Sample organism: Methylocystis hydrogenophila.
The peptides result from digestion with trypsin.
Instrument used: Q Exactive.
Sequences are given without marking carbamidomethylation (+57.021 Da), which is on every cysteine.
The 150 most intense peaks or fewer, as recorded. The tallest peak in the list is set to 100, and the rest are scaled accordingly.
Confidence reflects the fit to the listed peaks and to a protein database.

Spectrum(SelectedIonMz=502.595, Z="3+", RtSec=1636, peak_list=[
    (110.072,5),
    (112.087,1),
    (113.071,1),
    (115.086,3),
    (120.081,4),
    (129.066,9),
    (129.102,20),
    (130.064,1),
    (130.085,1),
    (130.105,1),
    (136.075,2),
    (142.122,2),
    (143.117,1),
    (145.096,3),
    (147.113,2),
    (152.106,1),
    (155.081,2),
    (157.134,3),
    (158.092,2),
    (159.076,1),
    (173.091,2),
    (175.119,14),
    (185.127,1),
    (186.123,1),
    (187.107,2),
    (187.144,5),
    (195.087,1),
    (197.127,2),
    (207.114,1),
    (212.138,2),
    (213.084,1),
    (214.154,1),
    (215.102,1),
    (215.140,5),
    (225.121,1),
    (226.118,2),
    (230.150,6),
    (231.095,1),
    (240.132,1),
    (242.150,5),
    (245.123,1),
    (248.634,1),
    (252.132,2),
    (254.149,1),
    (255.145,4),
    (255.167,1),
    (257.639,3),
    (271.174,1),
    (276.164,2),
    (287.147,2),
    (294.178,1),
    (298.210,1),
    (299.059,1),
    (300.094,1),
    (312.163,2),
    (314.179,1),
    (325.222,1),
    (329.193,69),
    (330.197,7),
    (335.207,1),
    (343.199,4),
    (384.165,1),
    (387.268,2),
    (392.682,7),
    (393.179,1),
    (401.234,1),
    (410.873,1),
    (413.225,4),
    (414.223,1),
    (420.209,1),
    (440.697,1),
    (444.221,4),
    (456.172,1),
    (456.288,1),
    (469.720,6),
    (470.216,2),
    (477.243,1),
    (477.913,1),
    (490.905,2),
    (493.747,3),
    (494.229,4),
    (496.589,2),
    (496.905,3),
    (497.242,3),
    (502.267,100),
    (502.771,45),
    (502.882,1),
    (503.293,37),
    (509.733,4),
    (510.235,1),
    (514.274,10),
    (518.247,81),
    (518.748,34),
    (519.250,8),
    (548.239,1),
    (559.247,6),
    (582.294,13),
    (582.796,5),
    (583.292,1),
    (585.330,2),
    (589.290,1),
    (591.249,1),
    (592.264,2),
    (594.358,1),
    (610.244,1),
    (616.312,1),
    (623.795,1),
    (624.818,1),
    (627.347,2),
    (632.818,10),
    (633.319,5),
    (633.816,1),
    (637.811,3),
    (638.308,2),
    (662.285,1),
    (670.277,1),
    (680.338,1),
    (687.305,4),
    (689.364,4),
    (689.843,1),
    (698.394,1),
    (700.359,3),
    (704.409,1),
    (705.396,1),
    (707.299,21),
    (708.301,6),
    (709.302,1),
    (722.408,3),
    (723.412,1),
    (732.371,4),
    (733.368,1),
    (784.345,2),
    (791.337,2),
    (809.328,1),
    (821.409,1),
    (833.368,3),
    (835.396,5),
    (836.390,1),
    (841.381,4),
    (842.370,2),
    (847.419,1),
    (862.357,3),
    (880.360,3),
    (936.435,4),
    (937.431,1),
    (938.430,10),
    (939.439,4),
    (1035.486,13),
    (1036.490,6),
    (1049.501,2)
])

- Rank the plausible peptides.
  GALTKPPGPQDDPGR
Probability: 99%
Alternative assignments: none in contention

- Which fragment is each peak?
  175.12 -> y1, 329.19 -> y3, 444.22 -> y4, 559.25 -> y5, 687.31 -> y6, 392.68 -> y7^2+, 841.38 -> y8, 938.43 -> y9, 469.72 -> y9^2+, 1035.49 -> y10, 518.25 -> y10^2+, 582.29 -> y11^2+, 632.82 -> y12^2+, 689.36 -> y13^2+, 129.07 -> b2, 242.15 -> b3, 343.20 -> b4, 589.29 -> b12^2+, 158.09 -> y1-NH3, 312.16 -> y3-NH3, 670.28 -> y6-NH3, 384.17 -> y7-NH3^2+, 509.73 -> y10-NH3^2+, 276.16 -> b6-NH3^2+, 704.41 -> b8-H2O, 705.40 -> b8-NH3, 401.23 -> b9-H2O^2+, 214.15 -> a3, 496.59 -> p-H2O^3+, 155.08 -> internal PG, 157.13 -> internal AL-CO, 185.13 -> internal AL, 187.14 -> internal LT-CO, 197.13 -> internal LT-H2O, 212.14 -> internal TK-H2O, 215.14 -> internal LT, 226.12 -> internal PQ, 230.15 -> internal TK, 252.13 -> internal PPG, 456.17 -> internal PQDD, 477.24 -> internal PPGPQ, 610.24 -> internal PGPQDD, 112.09 -> immonium R-NH3, 330.20 -> y3 M+1, 510.24 -> y10-NH3^2+ M+1, 518.75 -> y10^2+ M+1, 519.25 -> y10^2+ M+2, 582.80 -> y11^2+ M+1, 583.29 -> y11^2+ M+2, 633.32 -> y12^2+ M+1, 633.82 -> y12^2+ M+2, 939.44 -> y9 M+1, 1036.49 -> y10 M+1

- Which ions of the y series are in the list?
  y1, y3, y4, y5, y6, y7, y8, y9, y10, y11, y12 and y13.

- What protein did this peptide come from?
  M15 family peptidase (EHO51_14990, A0A3G8M9P2, Methylocystis rosea), residues 136 to 150; it is shared, with other genes numbering 1.